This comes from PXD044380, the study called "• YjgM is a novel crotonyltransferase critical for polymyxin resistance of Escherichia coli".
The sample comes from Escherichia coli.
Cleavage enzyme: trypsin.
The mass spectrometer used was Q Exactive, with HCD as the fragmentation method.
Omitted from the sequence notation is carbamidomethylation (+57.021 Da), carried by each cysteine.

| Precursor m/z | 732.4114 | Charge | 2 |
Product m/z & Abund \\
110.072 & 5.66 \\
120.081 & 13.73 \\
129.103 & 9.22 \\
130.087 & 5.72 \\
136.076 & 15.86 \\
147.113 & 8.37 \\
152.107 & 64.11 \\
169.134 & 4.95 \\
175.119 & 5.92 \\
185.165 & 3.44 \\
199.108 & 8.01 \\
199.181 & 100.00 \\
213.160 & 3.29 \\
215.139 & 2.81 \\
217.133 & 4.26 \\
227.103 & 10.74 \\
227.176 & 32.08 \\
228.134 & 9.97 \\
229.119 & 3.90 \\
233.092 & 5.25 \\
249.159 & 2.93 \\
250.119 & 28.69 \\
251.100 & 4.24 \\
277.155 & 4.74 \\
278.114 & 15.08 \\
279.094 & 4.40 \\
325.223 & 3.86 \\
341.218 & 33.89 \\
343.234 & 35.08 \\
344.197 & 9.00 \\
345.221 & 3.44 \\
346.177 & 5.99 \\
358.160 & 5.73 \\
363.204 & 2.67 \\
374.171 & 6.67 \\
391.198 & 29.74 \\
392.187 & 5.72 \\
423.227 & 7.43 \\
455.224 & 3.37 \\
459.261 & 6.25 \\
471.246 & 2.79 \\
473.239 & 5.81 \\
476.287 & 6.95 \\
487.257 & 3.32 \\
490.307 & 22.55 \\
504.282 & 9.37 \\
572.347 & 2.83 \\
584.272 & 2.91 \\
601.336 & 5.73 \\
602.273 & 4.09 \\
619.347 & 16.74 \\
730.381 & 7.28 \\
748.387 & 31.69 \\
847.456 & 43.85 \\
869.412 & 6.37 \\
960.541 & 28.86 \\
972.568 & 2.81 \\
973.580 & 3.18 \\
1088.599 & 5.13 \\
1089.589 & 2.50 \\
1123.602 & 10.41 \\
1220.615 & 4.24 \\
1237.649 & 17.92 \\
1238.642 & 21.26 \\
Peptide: LINYLVEEFK[Crotonyl]K (prob. 99%)
Mods: crotonylation on K10 | Calculated monoisotopic mass: 1462.8072 Da | Explained intensity: 76% | Backbone bonds with an ion: 9 of 10 | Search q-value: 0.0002 | Species: Escherichia coli | Measured neutral mass: 1462.808 Da
Fragment annotation: 147.113: y1, 343.234: y2, 490.307: y3, 619.347: y4, 748.387: y5, 847.456: y6, 960.541: y7, 1123.602: y8, 1237.649: y9, 227.176: b2, 341.218: b3, 504.282: b4, 129.103: y1-H2O, 130.087: y1-NH3, 325.223: y2-H2O, 601.336: y4-H2O, 730.381: y5-H2O, 1220.615: y9-NH3, 487.257: b4-NH3, 199.181: a2, 476.287: a4, 185.165: internal LV-CO, 213.160: internal LV, 228.134: internal IN, 229.119: internal VE, 249.159: internal YL-CO, 250.119: internal NY-CO, 277.155: internal YL, 278.114: internal NY, 344.197: internal FK[Crotonyl], 358.160: internal VEE, 391.198: internal INY, 471.246: internal LVEE, 473.239: internal EFK[Crotonyl], 120.081: imm F, 136.076: imm Y, 1238.642: y9 isotope